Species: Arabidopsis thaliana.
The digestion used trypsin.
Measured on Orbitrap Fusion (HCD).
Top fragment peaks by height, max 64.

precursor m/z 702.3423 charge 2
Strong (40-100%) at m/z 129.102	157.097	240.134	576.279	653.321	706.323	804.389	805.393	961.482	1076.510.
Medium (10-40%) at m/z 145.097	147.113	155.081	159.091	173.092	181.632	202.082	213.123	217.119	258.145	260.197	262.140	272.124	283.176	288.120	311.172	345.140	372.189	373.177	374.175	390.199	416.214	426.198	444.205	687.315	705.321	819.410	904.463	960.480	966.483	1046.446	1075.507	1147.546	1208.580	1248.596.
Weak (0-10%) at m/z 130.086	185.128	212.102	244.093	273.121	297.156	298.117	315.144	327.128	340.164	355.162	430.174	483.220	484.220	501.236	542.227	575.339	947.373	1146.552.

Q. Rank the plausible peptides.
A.
- GVTADGVVEWQDK (99%)

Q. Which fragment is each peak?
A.
129.102 → a2
130.086 → y1-NH3
145.097 → internal-TA-CO
147.113 → y1
155.081 → internal-TA-H2O
157.097 → b2
159.091 → imm(W)
173.092 → internal-TA
240.134 → b3-H2O
244.093 → internal-QD
258.145 → b3
262.140 → y2
272.124 → internal-DGV
288.120 → internal-TAD
311.172 → b4-H2O
315.144 → internal-WQ
345.140 → internal-TADG
372.189 → y3-H2O
390.199 → y3
416.214 → a5
426.198 → b5-H2O
430.174 → internal-WQD
444.205 → b5
483.220 → b6-H2O
501.236 → b6
576.279 → y4
687.315 → y5-H2O
705.321 → y5
804.389 → y6
960.480 → y8
1075.507 → y9
1146.552 → y10
Further peaks fit a co-eluting peptide: VPGGQFEDSEVLK, charge 2, m/z 702.85; its peaks: y2 260.197, y5 575.339, y7 819.410, y8 966.483, b10 1046.446, y11 1208.580